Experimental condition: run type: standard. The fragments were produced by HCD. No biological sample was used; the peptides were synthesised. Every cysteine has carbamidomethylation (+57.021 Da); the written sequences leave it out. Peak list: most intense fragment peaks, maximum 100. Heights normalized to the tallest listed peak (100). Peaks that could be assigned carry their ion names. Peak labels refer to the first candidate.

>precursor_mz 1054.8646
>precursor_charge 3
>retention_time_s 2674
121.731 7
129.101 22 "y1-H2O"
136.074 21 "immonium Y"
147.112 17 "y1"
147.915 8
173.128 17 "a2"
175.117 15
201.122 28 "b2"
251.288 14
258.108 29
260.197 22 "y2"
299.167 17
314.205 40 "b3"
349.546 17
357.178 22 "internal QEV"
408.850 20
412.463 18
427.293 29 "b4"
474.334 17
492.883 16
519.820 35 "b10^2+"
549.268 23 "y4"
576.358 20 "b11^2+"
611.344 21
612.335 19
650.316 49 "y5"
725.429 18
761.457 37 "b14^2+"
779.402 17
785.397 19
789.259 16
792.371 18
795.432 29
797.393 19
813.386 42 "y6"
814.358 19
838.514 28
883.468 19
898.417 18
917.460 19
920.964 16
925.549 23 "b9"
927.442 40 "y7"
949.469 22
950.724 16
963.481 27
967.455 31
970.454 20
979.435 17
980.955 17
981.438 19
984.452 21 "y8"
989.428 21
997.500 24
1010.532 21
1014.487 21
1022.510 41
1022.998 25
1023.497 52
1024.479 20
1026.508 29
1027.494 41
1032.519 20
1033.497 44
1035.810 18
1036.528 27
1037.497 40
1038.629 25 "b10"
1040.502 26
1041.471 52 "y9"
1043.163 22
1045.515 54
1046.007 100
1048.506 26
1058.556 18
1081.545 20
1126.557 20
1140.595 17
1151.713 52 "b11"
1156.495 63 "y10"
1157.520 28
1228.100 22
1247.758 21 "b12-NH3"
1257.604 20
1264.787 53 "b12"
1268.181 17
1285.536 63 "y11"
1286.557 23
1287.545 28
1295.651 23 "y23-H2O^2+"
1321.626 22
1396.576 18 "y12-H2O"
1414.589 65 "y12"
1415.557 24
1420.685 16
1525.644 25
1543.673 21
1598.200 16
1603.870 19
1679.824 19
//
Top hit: SIIIQKGNALLIQEVQEEDGGNYTCELK
Confidence: very likely, 90%
PTMs: only the fixed ones
Formula: C136H224N36O48S
Calculated monoisotopic mass: 3161.5914 Da
Precursor mass error: -6.2 ppm
Intensity explained: 36%
Cleavages seen: 19 of 27
Residues whose order the peaks leave open: S1-I2, Q5-A9, Q13-E14, V15-Q16, C25-E26